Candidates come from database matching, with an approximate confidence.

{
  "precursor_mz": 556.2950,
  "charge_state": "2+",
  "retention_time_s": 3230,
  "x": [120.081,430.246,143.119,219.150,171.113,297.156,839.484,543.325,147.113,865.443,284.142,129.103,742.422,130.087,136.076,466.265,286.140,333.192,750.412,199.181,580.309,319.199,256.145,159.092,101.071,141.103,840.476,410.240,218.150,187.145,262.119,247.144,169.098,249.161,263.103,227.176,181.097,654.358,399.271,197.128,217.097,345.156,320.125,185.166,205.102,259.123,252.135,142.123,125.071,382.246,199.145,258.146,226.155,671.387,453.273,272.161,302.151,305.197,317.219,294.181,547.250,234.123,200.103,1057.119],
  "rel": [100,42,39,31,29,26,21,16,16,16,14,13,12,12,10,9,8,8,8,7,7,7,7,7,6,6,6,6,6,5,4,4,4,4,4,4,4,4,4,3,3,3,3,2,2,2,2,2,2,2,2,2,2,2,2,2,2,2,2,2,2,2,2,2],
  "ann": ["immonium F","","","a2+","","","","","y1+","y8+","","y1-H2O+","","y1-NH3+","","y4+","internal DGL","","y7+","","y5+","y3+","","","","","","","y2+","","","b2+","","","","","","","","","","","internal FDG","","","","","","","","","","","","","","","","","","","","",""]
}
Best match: VFDGLNFTAK
Probability correct: 0.99
Close rivals: none in contention
Calculated monoisotopic mass: 1110.5710 Da
Mass error: +4.0 ppm
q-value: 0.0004
From protein: ABC transporter ATP-binding protein (HMPREF9195_02167, A0AA87NNT2)
Protein positions: 384-393
Observed mass: 1110.575 Da
Order not shown by the fragments: V1-F2, G4-L5
Further peaks fit a co-eluting peptide: GLTPAQLPWK, 2+, precursor 555.82. Ions: 171.113 [b2+], 272.161 [b3+], 333.192 [y2+], 430.246 [y3+], 671.387 [y5+], 742.422 [y6+], 839.484 [y7+]

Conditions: Sample details: organism: Treponema sp. T19; material: cell pellet. Proteins were cut into peptides with trypsin. Instrument for these spectra: Q Exactive.